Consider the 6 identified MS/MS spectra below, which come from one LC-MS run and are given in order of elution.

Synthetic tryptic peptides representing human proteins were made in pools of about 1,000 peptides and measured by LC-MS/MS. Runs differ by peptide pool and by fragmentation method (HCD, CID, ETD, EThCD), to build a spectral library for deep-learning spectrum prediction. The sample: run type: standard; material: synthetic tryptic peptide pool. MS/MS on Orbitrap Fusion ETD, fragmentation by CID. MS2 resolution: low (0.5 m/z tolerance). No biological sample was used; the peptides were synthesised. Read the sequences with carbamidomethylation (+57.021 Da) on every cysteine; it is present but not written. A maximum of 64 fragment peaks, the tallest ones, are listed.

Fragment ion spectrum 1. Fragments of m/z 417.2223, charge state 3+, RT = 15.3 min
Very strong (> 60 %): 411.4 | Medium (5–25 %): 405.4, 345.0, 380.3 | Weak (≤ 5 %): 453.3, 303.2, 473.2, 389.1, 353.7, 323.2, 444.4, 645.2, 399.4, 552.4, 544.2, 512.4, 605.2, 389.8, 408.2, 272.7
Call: AHLGPETAQPTK [fairly confident]
Theoretical neutral mass: 1248.6463 Da; Intensity explained: 79%
What each peak is:
303.2  b6++
323.2  y6++
353.7  b7++
389.1  b8++
411.4  precursor-H2O+++
453.3  b9++
473.2  y4
544.2  y5
552.4  b11++
605.2  b6
645.2  y6

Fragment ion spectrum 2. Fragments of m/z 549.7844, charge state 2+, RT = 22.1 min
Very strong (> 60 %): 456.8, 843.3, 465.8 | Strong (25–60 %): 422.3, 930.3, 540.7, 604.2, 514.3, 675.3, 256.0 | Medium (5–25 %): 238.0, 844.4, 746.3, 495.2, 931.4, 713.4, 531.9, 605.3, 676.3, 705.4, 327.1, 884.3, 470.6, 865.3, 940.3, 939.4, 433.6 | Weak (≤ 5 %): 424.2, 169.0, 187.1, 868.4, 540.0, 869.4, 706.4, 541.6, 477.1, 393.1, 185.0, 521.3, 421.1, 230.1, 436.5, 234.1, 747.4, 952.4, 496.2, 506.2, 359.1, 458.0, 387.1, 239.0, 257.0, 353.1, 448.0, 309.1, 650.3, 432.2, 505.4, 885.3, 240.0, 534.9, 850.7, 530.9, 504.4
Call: APSPAAPCLSK [confident]
Theoretical neutral mass: 1097.5539 Da; Intensity explained: 83%
What each peak is:
169.0  b2
234.1  y2
238.0  b3-H2O
256.0  b3
353.1  b4
422.3  y8++
424.2  b5
456.8  y9-H2O++
465.8  y9++
477.1  b6-H2O
495.2  b6
496.2  b6 M+1
514.3  y10++
540.7  precursor-H2O++
604.2  y5
605.3  y5 M+1
675.3  y6
676.3  y6 M+1
746.3  y7
747.4  y7 M+1
843.3  y8
844.4  y8 M+1
865.3  b9
930.3  y9
931.4  y9 M+1
952.4  b10

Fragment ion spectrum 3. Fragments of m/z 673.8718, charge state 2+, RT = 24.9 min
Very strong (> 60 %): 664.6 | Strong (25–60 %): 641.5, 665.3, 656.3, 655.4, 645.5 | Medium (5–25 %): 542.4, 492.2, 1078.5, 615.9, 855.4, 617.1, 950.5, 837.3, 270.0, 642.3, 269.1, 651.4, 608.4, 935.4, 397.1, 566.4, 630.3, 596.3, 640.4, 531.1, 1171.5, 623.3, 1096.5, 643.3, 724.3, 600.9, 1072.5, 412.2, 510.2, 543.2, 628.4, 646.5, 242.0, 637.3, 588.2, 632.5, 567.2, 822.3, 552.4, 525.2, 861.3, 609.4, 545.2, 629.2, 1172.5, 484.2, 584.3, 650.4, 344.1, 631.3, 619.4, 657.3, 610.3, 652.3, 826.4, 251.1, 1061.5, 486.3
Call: MHQLLQALHQK [confident]
Theoretical neutral mass: 1345.7289 Da; Intensity explained: 36%
What each peak is:
251.1  b2-H2O
269.1  b2
397.1  b3
412.2  y3
492.2  b4-H2O
510.2  b4
525.2  y4
596.3  y5
600.9  b10++
608.4  y10++
623.3  b5
664.6  precursor-H2O++
724.3  y6
822.3  b7
837.3  y7
935.4  b8
950.5  y8
1061.5  y9-NH3
1072.5  b9
1078.5  y9

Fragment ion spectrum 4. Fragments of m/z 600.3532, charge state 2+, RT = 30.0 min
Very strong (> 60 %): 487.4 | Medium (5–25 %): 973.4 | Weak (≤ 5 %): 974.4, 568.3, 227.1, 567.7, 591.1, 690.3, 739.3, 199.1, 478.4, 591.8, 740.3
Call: ILPSVQTNISK [fairly confident]
Theoretical neutral mass: 1198.6921 Da; Intensity explained: 94%
What each peak is:
199.1  a2
227.1  b2
487.4  y9++
591.1  precursor-H2O++
690.3  y6
739.3  b7
740.3  b7 M+1
973.4  y9
974.4  y9 M+1

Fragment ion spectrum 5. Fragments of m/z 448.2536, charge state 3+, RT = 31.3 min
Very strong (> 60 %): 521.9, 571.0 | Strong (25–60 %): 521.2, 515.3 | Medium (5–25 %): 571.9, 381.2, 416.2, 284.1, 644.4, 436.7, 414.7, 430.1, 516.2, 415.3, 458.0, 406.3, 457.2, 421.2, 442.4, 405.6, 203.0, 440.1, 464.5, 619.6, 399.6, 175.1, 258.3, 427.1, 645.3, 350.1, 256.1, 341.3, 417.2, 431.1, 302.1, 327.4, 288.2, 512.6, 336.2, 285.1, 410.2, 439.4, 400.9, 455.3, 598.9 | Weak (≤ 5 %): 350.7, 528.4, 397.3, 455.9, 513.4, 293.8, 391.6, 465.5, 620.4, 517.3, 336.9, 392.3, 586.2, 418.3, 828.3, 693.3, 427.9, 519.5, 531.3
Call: DSVQRLEVQLR [confident]
Theoretical neutral mass: 1341.7365 Da; Intensity explained: 57%
What each peak is:
175.1  y1
203.0  b2
258.3  y4++
284.1  b3-H2O
288.2  y2
293.8  b5++
302.1  b3
350.1  b6++
381.2  y9+++
405.6  b7-H2O++
414.7  b7++
416.2  y3
417.2  y3 M+1
430.1  b4
431.1  b4 M+1
442.4  precursor-H2O+++
457.2  y7++
464.5  b8++
515.3  y4
516.2  y4 M+1
521.2  y8++
528.4  b9++
571.0  y9++
586.2  b5
644.4  y5
645.3  y5 M+1
828.3  b7

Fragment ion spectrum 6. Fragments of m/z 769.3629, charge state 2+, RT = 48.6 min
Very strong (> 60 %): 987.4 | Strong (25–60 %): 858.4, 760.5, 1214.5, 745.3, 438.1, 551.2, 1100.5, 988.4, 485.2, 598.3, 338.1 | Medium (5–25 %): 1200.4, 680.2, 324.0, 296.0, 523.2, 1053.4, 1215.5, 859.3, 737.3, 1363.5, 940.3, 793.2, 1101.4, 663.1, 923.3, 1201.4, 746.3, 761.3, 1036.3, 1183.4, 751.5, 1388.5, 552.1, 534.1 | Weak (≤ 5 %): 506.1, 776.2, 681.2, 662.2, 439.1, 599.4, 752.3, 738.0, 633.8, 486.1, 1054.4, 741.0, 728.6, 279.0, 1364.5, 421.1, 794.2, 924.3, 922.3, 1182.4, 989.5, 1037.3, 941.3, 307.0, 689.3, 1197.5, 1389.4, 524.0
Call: CYNIELM[+15.9949]LFYR [confident]
Theoretical neutral mass: 1536.7105 Da; Intensity explained: 92%
What each peak is:
296.0  a2
324.0  b2
338.1  y2
421.1  b3-NH3
438.1  b3
439.1  b3 M+1
485.2  y3
486.1  y3 M+1
523.2  a4
534.1  b4-NH3
551.2  b4
552.1  b4 M+1
598.3  y4
599.4  y4 M+1
662.2  b5-H2O
663.1  b5-NH3
680.2  b5
681.2  b5 M+1
689.3  y10++
745.3  y5
746.3  y5 M+1
760.5  precursor-H2O++
776.2  b6-NH3
793.2  b6
794.2  b6 M+1
858.4  y6
859.3  y6 M+1
922.3  b7-H2O
923.3  b7-NH3
924.3  b7-NH3 M+1
940.3  b7
941.3  b7 M+1
987.4  y7
988.4  y7 M+1
1036.3  b8-NH3
1037.3  b8-NH3 M+1
1053.4  b8
1054.4  b8 M+1
1100.5  y8
1101.4  y8 M+1
1182.4  b9-H2O
1183.4  b9-NH3
1197.5  y9-NH3
1200.4  b9
1201.4  b9 M+1
1214.5  y9
1215.5  y9 M+1
1363.5  b10
1364.5  b10 M+1